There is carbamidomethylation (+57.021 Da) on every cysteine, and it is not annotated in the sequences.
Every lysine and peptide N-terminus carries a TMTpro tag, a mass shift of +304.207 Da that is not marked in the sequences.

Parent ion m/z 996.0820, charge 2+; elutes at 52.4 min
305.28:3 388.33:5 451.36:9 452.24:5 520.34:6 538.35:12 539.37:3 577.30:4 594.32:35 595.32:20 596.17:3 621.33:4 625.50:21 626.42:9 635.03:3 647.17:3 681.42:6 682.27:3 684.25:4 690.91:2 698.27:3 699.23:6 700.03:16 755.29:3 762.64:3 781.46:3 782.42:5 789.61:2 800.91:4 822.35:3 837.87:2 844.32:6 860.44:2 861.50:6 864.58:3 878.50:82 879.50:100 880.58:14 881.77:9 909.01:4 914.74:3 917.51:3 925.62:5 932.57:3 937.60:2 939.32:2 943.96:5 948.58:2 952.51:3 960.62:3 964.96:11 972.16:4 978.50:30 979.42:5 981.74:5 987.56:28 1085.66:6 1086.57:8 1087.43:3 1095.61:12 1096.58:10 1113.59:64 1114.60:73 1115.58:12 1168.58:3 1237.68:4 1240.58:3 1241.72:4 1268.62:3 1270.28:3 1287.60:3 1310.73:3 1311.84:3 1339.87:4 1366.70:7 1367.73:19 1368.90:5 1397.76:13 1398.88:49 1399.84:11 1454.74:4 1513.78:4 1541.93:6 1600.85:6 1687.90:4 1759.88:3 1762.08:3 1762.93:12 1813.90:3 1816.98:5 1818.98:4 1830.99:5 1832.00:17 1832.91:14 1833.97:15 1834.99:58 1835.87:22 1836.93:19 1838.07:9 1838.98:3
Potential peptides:
  SSDSKPGVSSK, 99%
Modifications: only the fixed ones
Molecular formula: C67[13C]21H150N16[15N]6O28
Error: -1.1 ppm
Intensity explained: 28%
Backbone bonds with an ion: 7 of 10
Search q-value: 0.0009
From protein: FMR1-interacting protein NUFIP2 (NUFIP2, Q7Z417)
Neutral mass: 1990.149 Da
Matched peaks: [(451.36, "y1"), (520.34, "y2-H2O"), (538.35, "y2"), (539.37, "y2 13C"), (594.32, "b3"), (625.50, "y3"), (626.42, "y3 13C"), (681.42, "b4"), (682.27, "b4 13C"), (781.46, "y5"), (860.44, "y6-H2O"), (861.50, "y6-NH3"), (878.50, "y6"), (1085.66, "a5"), (1095.61, "b5-H2O"), (1113.59, "b5"), (1310.73, "y7"), (1366.70, "b8"), (1397.76, "y8")]

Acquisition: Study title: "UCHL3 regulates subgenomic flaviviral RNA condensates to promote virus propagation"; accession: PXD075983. The sample was obtained from Homo sapiens. Experimental condition: strain: HEK293; material: streptavidin pulldown of cell lysate; extract: biotinylated proteins (BASU proximity labelling, streptavidin enrichment); mixed conditions: ZIKV sfRNA-BoxB or control RNA motif, Zika virus or mock infection. The peptides result from digestion with trypsin. MS instrument: Q Exactive HF | fragmentation: CID. The fragment scans are low resolution (about ±0.5 m/z).